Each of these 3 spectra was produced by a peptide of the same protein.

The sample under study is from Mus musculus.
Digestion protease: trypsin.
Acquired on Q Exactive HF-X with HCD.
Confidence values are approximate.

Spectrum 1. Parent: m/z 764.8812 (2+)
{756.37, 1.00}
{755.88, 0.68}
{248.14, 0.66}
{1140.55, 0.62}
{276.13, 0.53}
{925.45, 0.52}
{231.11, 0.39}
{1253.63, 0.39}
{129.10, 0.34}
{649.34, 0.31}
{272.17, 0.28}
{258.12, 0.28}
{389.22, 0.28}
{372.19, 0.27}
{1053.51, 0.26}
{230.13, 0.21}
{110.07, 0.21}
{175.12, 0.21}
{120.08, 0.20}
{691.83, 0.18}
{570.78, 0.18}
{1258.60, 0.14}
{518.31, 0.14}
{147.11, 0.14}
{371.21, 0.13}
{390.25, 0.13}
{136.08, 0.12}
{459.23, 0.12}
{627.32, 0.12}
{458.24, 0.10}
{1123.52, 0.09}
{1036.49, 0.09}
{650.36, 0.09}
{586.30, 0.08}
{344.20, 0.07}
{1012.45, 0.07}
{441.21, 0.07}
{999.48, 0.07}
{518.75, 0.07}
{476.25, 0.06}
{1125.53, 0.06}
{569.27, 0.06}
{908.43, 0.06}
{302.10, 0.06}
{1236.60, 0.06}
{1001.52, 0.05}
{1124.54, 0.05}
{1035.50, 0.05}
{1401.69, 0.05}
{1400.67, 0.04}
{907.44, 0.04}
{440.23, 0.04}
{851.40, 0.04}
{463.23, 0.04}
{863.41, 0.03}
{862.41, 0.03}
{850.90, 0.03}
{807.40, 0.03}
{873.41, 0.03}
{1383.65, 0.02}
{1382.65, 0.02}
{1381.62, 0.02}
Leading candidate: QFLSQFEMQSRK
How sure: 99%
What each peak is: 120.08 -> imm(F); 129.10 -> y1-H2O; 147.11 -> y1; 248.14 -> a2; 258.12 -> b2-H2O; 276.13 -> b2; 371.21 -> b3-H2O; 372.19 -> b3-NH3; 389.22 -> b3; 458.24 -> b4-H2O; 459.23 -> b4-NH3; 463.23 -> y7 2+; 476.25 -> b4; 518.75 -> y8-NH3 2+; 570.78 -> y9 2+; 586.30 -> b5-H2O; 627.32 -> y10 2+; 649.34 -> y5; 691.83 -> b11 2+; 755.88 -> precursor-H2O 2+; 756.37 -> precursor-NH3 2+; 862.41 -> b7-H2O; 863.41 -> b7-H2O iso1; 907.44 -> y7-H2O; 908.43 -> y7-NH3; 925.45 -> y7; 1035.50 -> y8-H2O; 1036.49 -> y8-NH3; 1053.51 -> y8; 1123.52 -> y9-NH3; 1140.55 -> y9; 1236.60 -> y10-NH3; 1253.63 -> y10; 1382.65 -> b11; 1383.65 -> b11 iso1

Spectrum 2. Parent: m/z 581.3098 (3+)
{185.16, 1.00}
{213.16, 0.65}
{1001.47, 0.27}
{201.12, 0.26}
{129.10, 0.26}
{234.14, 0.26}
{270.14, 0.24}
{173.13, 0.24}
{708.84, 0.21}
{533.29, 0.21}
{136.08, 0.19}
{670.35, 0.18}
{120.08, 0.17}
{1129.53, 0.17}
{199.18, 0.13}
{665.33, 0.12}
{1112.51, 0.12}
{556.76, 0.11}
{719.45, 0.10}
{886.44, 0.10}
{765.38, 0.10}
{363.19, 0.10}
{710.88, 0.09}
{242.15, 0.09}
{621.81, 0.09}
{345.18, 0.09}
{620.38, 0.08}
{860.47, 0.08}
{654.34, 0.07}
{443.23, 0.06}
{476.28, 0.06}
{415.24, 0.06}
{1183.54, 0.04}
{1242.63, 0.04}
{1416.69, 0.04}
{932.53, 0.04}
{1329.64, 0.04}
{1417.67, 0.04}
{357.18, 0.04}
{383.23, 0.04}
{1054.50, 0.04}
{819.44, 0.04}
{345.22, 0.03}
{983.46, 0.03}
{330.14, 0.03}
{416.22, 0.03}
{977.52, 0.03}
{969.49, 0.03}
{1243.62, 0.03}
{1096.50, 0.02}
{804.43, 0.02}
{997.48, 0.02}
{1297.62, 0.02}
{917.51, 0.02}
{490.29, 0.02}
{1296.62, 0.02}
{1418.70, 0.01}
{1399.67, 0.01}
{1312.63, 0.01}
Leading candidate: VLISSLQDCLHGIESK
How sure: 99%
What each peak is: 129.10 -> y1-H2O; 173.13 -> int(IS-CO); 185.16 -> a2; 201.12 -> int(IS); 213.16 -> b2; 234.14 -> y2; 242.15 -> int(LQ); 345.18 -> y3-H2O; 357.18 -> int(LQD); 363.19 -> y3; 533.29 -> y5; 556.76 -> y10-NH3 2+; 621.81 -> y11 2+; 665.33 -> y12 2+; 670.35 -> y6; 708.84 -> y13 2+; 765.38 -> y14 2+; 886.44 -> y8; 983.46 -> y9-H2O; 1001.47 -> y9; 1112.51 -> y10-NH3; 1129.53 -> y10; 1329.64 -> y12

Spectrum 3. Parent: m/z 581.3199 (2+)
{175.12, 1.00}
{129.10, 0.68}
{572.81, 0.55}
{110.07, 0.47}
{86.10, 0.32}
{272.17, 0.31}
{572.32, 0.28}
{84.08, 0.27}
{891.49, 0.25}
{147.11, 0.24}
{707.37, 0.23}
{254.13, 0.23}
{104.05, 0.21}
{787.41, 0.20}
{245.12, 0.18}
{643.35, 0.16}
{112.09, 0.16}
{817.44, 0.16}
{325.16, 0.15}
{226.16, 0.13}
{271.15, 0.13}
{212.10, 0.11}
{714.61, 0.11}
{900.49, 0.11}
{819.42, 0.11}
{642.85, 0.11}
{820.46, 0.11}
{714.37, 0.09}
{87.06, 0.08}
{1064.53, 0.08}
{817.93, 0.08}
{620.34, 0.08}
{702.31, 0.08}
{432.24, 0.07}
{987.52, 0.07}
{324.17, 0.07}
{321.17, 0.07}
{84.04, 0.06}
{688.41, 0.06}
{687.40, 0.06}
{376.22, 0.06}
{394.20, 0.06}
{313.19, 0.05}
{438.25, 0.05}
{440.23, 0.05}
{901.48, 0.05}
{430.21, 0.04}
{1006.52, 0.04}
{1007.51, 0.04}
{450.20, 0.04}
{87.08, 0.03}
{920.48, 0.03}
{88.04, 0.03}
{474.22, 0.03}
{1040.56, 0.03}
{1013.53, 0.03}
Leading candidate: NRAISSSAISR
How sure: 99%
What each peak is: 86.10 -> imm(L/I); 87.06 -> a1; 112.09 -> imm(R-NH3); 175.12 -> y1; 245.12 -> y2-NH3; 254.13 -> b2-NH3; 271.15 -> b2; 325.16 -> b3-NH3; 394.20 -> b8 2+; 438.25 -> b4-NH3; 572.32 -> precursor-H2O 2+; 572.81 -> precursor-NH3 2+; 620.34 -> y6; 707.37 -> y7; 787.41 -> b8; 820.46 -> y8; 891.49 -> y9; 900.49 -> b9; 987.52 -> b10

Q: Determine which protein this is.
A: Cleavage and polyadenylation specificity factor subunit 6 (Cpsf6, Q6NVF9).

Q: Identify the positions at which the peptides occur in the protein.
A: QFLSQFEMQSRK (162-173), NRAISSSAISR (421-431), VLISSLQDCLHGIESK (468-483).

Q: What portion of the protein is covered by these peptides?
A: Residue count: 39 covered of 551 total (7%).